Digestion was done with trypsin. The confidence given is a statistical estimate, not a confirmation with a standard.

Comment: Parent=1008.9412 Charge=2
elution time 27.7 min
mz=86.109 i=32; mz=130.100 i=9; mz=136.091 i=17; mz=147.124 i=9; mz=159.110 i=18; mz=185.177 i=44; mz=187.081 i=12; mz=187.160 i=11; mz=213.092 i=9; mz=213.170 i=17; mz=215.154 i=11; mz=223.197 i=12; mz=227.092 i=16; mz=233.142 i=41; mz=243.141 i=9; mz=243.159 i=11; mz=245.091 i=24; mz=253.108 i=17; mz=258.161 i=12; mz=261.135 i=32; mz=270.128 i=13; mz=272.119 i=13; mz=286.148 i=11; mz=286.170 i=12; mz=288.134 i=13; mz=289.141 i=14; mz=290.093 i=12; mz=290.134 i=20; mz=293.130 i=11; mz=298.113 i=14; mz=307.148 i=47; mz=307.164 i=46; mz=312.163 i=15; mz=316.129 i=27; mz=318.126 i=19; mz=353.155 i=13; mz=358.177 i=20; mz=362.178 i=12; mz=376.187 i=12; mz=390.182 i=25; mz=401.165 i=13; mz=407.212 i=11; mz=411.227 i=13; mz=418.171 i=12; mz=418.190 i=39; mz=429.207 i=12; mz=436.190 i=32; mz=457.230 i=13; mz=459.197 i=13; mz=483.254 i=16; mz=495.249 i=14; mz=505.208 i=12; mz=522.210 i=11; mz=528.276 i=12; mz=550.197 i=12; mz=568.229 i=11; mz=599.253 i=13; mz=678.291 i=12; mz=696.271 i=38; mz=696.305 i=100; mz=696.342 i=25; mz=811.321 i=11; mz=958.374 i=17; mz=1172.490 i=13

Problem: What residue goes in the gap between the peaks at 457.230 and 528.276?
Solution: The spacing comes out at 71.046. That corresponds to alanine (A), residue mass 71.037.

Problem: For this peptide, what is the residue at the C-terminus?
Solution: That is lysine (K).

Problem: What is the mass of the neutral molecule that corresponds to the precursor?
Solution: By the relation M = (m/z − 1.00728) × 2, M is 2015.868 Da.

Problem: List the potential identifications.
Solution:
1. VLEDAMWTLFDPYEC[+57.0215]K 0.99

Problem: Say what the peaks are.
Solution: 307.15 y2; 376.19 internal LFD; 418.17 y3-H2O; 436.19 y3; 457.23 b4; 528.28 b5; 550.20 internal PYEC[+57.0215]; 599.25 y4; 678.29 y5-H2O; 696.31 y5; 811.32 y6; 958.37 y7; 1172.49 y9

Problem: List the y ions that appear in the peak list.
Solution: y2, y3, y4, y5, y6, y7 and y9.

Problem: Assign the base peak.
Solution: m/z: 696.305 | Ion: y5 | Description: the last 5 residues (PYECK), charge 1+